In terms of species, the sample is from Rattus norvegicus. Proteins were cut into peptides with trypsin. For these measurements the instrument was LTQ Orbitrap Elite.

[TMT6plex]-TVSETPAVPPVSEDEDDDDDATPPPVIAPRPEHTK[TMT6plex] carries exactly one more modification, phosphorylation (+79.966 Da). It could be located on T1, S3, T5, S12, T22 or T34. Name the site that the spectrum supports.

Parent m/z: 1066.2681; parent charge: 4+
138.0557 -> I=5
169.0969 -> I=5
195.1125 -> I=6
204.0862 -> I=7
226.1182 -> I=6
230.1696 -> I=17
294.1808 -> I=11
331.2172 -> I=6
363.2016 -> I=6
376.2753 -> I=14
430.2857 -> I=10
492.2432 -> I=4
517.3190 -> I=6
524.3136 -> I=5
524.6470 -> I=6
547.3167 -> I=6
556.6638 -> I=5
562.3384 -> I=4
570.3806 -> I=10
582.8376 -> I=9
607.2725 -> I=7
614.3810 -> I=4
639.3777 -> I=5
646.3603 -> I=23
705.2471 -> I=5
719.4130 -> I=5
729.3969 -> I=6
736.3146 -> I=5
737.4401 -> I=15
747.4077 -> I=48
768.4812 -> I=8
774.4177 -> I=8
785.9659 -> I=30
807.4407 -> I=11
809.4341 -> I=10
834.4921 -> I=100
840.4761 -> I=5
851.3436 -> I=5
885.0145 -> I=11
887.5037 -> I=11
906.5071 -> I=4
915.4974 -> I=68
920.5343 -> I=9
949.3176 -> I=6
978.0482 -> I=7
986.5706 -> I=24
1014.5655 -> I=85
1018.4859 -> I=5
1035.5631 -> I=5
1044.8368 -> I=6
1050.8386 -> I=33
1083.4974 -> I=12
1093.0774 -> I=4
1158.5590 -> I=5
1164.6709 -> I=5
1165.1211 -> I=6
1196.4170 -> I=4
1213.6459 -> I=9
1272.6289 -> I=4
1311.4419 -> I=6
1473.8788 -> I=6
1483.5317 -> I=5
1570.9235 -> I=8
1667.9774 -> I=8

On the basis of b5+ at 747.4077, b7+ at 915.4974 and b8+ at 1014.5655, the site that fits is S12, not T5. Checked against b5+ at 747.4077, b7+ at 915.4974 and b8+ at 1014.5655: S12 fits, no fit for S3. Putting the modification on S12 matches y14++ at 885.0145, y15++ at 920.5343 and y16++ at 978.0482; putting it on T22 does not. The modification is placed on S12, which gives [TMT6plex]-TVSETPAVPPVS[Phospho]EDEDDDDDATPPPVIAPRPEHTK[TMT6plex].

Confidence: firm
Labelled peaks: {"y1+": 376.2753, "y3+": 614.3810, "y5+": 840.4761, "y7++": 547.3167, "y8+": 1164.6709, "y8++": 582.8376, "y9++": 639.3777, "y11+": 1473.8788, "y11++": 737.4401, "y12+": 1570.9235, "y12++": 785.9659, "y12+++": 524.3136, "y13+": 1667.9774, "y13++": 834.4921, "y13+++": 556.6638, "y14++": 885.0145, "y15++": 920.5343, "y16++": 978.0482, "y17++": 1035.5631, "y18++": 1093.0774, "y21++": 1272.6289, "y27+++": 1083.4974, "b1+": 331.2172, "b2+": 430.2857, "b3+": 517.3190, "b4+": 646.3603, "b5+": 747.4077, "b7+": 915.4974, "b8+": 1014.5655, "b5-H2O+": 729.3969, "a5+": 719.4130, "a7+": 887.5037, "a8+": 986.5706, "int(PA)": 169.0969, "int(PP)": 195.1125, "int(VPP)": 294.1808, "int(PPVS[Phospho]ED)": 705.2471, "whole tag": 230.1696, "y12+++ isotope": 524.6470}